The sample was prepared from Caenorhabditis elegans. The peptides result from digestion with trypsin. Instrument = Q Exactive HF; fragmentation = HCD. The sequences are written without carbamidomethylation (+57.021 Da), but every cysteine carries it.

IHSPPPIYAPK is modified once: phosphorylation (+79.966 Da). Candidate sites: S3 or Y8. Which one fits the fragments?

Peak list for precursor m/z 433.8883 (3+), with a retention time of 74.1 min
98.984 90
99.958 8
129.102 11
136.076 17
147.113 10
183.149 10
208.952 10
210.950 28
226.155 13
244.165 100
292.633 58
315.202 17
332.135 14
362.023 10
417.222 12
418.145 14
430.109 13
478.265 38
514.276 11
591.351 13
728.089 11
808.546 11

The residue carrying it is S3: IHS(+79.97)PPPIYAPK. b3 at 418.145, y4 at 478.265 and y5 at 591.351: consistent with S3, not with Y8.

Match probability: 0.99
Explained peaks:
| m/z | ion |
|---|---|
| 244.165 | y2 |
| 478.265 | y4 |
| 136.076 | immonium Y |
| 315.202 | y3 |
| 418.145 | b3 |
| 226.155 | y2-18 |
| 591.351 | y5 |
| 417.222 | b4-98 |
| 129.102 | y1-18 |
| 514.276 | b5-98 |
| 147.113 | y1 |